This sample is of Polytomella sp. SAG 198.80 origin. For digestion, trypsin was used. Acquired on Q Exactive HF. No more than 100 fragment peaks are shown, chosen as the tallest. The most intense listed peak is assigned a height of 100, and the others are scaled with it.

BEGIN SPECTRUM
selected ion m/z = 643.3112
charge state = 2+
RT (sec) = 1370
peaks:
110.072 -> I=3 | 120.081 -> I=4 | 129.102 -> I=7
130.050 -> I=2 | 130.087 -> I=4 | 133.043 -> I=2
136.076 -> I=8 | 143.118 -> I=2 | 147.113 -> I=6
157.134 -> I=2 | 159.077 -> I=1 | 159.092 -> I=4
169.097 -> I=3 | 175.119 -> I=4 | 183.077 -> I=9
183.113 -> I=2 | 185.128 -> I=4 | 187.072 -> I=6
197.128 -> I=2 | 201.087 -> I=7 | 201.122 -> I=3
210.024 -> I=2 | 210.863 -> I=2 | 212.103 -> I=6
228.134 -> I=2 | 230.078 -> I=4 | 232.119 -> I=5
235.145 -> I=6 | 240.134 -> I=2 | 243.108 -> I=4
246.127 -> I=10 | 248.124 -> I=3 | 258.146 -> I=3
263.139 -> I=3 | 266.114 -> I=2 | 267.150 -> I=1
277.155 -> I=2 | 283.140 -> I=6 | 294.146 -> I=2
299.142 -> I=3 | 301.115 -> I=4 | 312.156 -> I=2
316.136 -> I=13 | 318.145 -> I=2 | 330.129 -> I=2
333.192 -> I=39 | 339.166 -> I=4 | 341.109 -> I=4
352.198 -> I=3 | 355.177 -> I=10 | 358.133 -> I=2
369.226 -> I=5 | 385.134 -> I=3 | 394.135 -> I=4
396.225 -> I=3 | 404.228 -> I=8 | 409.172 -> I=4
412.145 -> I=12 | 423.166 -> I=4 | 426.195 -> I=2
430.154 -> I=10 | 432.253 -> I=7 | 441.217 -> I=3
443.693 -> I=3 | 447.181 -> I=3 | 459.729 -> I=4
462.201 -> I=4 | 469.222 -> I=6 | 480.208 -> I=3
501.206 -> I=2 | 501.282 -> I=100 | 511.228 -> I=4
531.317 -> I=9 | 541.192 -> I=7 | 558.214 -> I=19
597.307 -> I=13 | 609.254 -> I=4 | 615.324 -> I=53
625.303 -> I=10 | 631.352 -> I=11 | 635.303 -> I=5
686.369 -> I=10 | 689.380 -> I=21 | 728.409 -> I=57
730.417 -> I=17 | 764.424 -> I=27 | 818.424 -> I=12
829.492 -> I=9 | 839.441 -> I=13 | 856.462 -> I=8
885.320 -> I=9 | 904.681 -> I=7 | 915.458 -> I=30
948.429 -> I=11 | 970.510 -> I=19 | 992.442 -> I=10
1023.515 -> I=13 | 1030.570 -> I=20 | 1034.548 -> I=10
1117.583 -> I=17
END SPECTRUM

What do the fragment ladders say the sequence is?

The precursor at m/z 643.3112 with charge 2+ has a neutral mass of 1284.608 Da.

y ions read from the C-terminal end; the starting point is water plus a proton (19.018):
y1 147.113: +128.095 = K
y2 333.192: +186.079 = W
y3 404.228: +71.036 = A
y4 501.282: +97.054 = P
y5 615.324: +114.042 = N
y6 728.409: +113.085 = L/I
y7 856.462: +128.053 = Q
y8 970.510: +114.048 = N
Between the last y ion and the whole peptide (MH+): 315.11 = a gap that could be E + W

With a proton (1.007) as the starting point, the b ladder from the N-terminus reads:
b1 130.050: +129.043 = perhaps E
b2 201.087: +71.037 = A
b4 430.154: +229.067 = a gap that could be D + N
b5 558.214: +128.060 = Q

Between the cleavages of b 201.087 and y 970.510, by the precursor mass: 115.03 = D

Reading, N- to C-terminus: [129.043 Da]ADNQLNPAWK (unresolved stretches are given as masses). Mass does not tell L from I, so L stands for either.

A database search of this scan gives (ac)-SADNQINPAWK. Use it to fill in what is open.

129.043 Da is (ac)-S, whose residues add up to 129.043.
The peptide's calculated mass is 1284.610 Da.

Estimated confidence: 0.99
Ions assigned: 129.102 -> y1-H2O; 130.050 -> b1; 130.087 -> y1-NH3; 147.113 -> y1; 159.077 -> internal AD-CO; 159.092 -> Imm-W; 169.097 -> internal PA; 183.077 -> b2-H2O; 187.072 -> internal AD; 201.087 -> b2; 212.103 -> internal NP; 228.134 -> internal IN; 230.078 -> internal DN; 243.108 -> internal NQ; 283.140 -> internal NPA; 301.115 -> internal ADN; 333.192 -> y2; 355.177 -> internal PAW; 358.133 -> internal DNQ; 396.225 -> internal INPA; 404.228 -> y3; 412.145 -> b4-H2O; 430.154 -> b4; 469.222 -> internal NPAW; 501.282 -> y4; 541.192 -> b5-NH3; 558.214 -> b5; 615.324 -> y5; 728.409 -> y6; 839.441 -> y7-NH3; 856.462 -> y7; 970.510 -> y8